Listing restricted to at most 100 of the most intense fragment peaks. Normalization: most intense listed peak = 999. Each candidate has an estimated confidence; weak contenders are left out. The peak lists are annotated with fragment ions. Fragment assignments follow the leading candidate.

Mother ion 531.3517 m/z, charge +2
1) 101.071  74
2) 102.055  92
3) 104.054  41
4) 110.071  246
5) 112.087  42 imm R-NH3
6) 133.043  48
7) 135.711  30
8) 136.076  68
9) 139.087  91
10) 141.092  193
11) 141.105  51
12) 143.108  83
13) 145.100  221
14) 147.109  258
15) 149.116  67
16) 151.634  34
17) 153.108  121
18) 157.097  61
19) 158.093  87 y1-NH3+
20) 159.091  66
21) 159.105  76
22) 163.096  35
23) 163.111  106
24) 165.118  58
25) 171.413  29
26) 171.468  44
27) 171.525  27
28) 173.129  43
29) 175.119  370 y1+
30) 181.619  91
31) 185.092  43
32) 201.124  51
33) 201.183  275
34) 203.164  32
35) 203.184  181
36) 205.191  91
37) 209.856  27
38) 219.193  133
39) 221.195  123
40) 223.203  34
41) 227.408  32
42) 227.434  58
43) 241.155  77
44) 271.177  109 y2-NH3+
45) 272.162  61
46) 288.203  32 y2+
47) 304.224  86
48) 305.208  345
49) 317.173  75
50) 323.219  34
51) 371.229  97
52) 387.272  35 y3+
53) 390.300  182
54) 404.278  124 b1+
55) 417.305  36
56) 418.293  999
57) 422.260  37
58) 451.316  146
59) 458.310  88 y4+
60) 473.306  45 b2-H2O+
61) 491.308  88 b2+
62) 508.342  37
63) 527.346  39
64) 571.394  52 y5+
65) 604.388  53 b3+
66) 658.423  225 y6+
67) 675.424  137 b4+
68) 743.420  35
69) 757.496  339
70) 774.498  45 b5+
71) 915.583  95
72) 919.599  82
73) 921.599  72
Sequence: [+304.2054]-VSIAVLR, probability 98%
Calculated mass: 1060.6911 Da; Precursor mass error: -2.2 ppm; Bond coverage: 6 of 6; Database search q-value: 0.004; Observed mass: 1060.689 Da

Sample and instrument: Sample source (organism): Capra hircus. Experimental condition: strain: Anhui white goat; material: ovary; itraq mix: prepubertal and pubertal ovaries. The proteins had been digested by trypsin. MS used: Q Exactive HF.